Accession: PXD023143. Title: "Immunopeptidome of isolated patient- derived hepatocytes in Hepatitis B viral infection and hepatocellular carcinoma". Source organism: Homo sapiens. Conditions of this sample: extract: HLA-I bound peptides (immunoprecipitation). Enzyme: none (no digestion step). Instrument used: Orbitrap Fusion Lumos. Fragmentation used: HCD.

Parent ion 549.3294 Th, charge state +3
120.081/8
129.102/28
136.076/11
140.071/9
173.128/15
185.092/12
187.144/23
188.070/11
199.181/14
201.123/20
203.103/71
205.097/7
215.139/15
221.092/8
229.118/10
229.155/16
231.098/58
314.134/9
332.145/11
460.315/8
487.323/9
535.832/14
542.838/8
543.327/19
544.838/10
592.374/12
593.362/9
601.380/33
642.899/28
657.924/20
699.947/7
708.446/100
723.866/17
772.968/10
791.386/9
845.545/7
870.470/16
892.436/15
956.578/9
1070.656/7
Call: TETIIDKSKAVKTVL (prob. 99%)
Modified residues: none
Calculated mass: 1644.9662 Da
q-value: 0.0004
Taxon: Homo sapiens
Order taken from the database: S8-V11, K12-L15
Peak annotations:
mz,ion
460.32,y4
845.55,y8
487.32,y9++
544.84,y10++
601.38,y11++
657.92,y12++
708.45,y13++
772.97,y14++
231.10,b2
332.15,b3
1070.66,y10-H2O
535.83,y10-H2O++
592.37,y11-H2O++
314.13,b3-H2O
203.10,a2
543.33,p-H2O+++
173.13,internal TV-CO
187.14,internal TI-CO
201.12,internal TV
215.14,internal TI
229.12,internal ID